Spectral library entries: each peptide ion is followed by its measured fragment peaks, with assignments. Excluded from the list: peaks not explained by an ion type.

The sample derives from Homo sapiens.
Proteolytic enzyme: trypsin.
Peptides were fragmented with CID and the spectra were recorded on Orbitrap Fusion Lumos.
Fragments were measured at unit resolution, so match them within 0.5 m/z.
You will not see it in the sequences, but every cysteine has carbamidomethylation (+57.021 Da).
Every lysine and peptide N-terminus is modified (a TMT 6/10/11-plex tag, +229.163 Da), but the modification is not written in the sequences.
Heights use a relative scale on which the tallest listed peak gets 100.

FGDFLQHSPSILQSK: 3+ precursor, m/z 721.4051
376.34 13 y1
463.33 17 y2
501.64 14 y7²⁺
538.10 34 b7²⁺
545.04 7 y8²⁺
549.39 22 b3
550.41 10 b3 M+1
581.66 100 b8²⁺
591.43 22 y3
592.44 9 y3 M+1
664.59 12 b10-H2O²⁺
673.73 15 b10²⁺
704.56 27 y4
705.61 16 y4 M+1
715.74 37 precursor-H2O³⁺
807.82 16 y12²⁺
850.91 18 b13²⁺
937.58 28 b6
938.57 21 b6 M+1
1001.71 46 y7
1074.61 7 b7
1088.70 11 y8
1161.65 10 b8
Reliability: 0.99

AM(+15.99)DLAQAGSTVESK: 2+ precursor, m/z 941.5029
463.37 42 y2
563.31 46 b3
592.36 25 y3
676.41 23 b4
691.46 14 y4
747.50 21 b5
792.54 15 y5
875.54 28 b6
879.56 14 y6
932.66 23 precursor-H2O²⁺
1007.65 47 y8
1135.67 34 y9
1206.73 39 y10
1319.80 100 y11
1419.80 31 b12
Reliability: 0.99

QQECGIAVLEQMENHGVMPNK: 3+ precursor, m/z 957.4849
376.26 29 y1
587.47 100 y3
718.44 80 y4
874.53 73 y6
927.49 33 b6-H2O
945.52 29 b6
998.98 35 b15²⁺
1016.55 35 b7
1027.59 39 b16²⁺
1077.15 73 b17²⁺
1115.68 41 b8
1128.58 28 y18²⁺
1133.94 33 b18-H2O²⁺ or b18-NH3²⁺
1142.64 91 b18²⁺
1859.96 25 b14
Reliability: 0.99

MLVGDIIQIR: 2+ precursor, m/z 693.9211
333.24 8 a1
361.29 21 b1
446.44 6 a2
474.34 27 b2
573.45 24 b3
630.56 6 b4
642.54 95 y5
685.15 10 precursor-H2O²⁺
745.51 100 b5
757.50 6 y6
814.56 34 y7
858.59 24 b6
913.62 31 y8
971.71 19 b7
1026.71 38 y9
1099.70 18 b8
1212.81 9 b9
Reliability: 0.99

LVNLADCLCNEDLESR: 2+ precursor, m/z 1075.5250
343.26 19 b1
442.36 28 b2
504.32 44 y4
556.46 40 b3
557.37 16 b3 M+1
619.36 15 y5
669.49 31 b4
670.57 17 b4 M+1
740.52 24 b5
855.65 100 b6
1022.54 21 y8
1128.70 14 b8
1278.59 14 y10-NH3
1295.64 88 y10
1410.63 25 y11
1481.69 25 y12
1646.90 26 b12
1708.84 18 y14
Reliability: 0.99

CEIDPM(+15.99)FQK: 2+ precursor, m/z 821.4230
376.31 4 y1
519.27 6 b2
632.45 8 b3
747.41 100 b4
812.51 14 precursor-H2O²⁺
895.57 59 y5
896.44 4 y5 M+1
1010.53 5 y6
Reliability: 0.99